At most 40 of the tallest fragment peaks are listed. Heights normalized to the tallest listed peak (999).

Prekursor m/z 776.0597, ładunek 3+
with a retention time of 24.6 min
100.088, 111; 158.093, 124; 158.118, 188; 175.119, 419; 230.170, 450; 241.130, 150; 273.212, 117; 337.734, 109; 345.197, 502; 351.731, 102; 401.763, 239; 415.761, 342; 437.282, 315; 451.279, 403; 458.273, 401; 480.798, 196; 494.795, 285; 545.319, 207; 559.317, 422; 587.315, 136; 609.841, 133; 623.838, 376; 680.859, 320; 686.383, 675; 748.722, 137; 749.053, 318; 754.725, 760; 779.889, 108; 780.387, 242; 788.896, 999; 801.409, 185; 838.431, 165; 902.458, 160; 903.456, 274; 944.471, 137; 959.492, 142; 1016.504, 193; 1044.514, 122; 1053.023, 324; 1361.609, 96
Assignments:
ion	m/z
y1-NH3+	158.093
y1+	175.119
tag ion	230.170
b1+	345.197
b2++	351.731
b3++	415.761
b4++	451.279
y4-CH4SO+	458.273
b5++	494.795
b6++	559.317
y5-CH4SO+	587.315
b7++	623.838
b8++	680.859
y6-CH4SO+	686.383
precursor-CH4SO+++	754.725
b10-H2O++	779.889
b10-NH3++	780.387
b10++	788.896
y7-CH4SO+	801.409
b11++	838.431
y8-CH4SO+	902.458
b13-H2O++	944.471
y9-CH4SO+	1016.504
y12-CH4SO+	1361.609
Best hit: [+229.1629]-DK[+229.1629]QASEENTDVETVM[+15.9949]R
Confidence: confident
Molecular formula: C89[13C]8H162N24[15N]2O37S | Precursor mass error: +2.1 ppm | Explained intensity: 72% | Bond coverage: 11 of 15 | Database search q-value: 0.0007 | Taxon: Mus musculus | Observed mass: 2325.157 Da | Order taken from the database: T9-D10, E12-M15

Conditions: The sample was prepared from Mus musculus. The protein sample was treated with trypsin for digestion. Acquisition details: instrument Q Exactive, fragmentation HCD.